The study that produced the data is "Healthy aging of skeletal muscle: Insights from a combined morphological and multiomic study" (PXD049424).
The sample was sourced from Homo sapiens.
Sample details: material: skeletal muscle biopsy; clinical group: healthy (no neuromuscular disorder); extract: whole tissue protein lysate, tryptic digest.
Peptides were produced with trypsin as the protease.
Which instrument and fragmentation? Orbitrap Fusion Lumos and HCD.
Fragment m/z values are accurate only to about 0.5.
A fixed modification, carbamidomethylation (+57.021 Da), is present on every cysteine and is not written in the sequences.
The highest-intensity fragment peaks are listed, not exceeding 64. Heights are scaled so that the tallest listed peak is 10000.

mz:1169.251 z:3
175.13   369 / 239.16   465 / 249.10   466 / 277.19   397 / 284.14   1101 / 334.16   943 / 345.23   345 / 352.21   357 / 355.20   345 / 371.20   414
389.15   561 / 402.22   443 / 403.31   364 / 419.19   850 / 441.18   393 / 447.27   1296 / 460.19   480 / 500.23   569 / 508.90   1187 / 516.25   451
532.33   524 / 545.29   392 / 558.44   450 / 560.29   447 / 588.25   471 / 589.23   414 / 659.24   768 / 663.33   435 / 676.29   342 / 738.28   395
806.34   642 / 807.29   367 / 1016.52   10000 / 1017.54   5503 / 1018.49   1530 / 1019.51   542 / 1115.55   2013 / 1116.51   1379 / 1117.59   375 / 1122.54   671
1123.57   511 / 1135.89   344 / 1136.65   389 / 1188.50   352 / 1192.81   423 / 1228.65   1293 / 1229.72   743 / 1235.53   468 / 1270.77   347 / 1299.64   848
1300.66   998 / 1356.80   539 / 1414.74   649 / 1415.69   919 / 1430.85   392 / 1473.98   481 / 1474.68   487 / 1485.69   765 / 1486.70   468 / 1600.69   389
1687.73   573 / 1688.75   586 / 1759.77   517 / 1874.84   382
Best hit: IGLYLSFGDGVLSFYDASDADALVPLFAFHER
Estimated confidence: almost certain
Could also be: none
Mods: none
Formula: C165H237N37O48
Calculated monoisotopic mass: 3504.7242 Da
Share of listed intensity explained: 70%
Bonds covered: 20 of 31
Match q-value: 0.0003
Protein's organism: Homo sapiens
Assigned peaks: 175.13: y1, 441.18: y3, 588.25: y4, 659.24: y5, 806.34: y6, 460.19: y7^2+, 1016.52: y8, 508.90: y8^2+, 1115.55: y9, 558.44: y9^2+, 1228.65: y10, 1299.64: y11, 1414.74: y12, 1485.69: y13, 1600.69: y14, 1192.81: y21^2+, 1270.77: y23^2+, 1356.80: y25^2+, 284.14: b3, 447.27: b4, 560.29: b5, 1122.54: b11, 1235.53: b12, 419.19: a4, 532.33: a5, 1415.69: b27-H2O^2+ or b27-NH3^2+, 807.29: y6 isotope, 1017.54: y8 isotope, 1116.51: y9 isotope, 1123.57: b11 isotope, 1229.72: y10 isotope, 1486.70: y13 isotope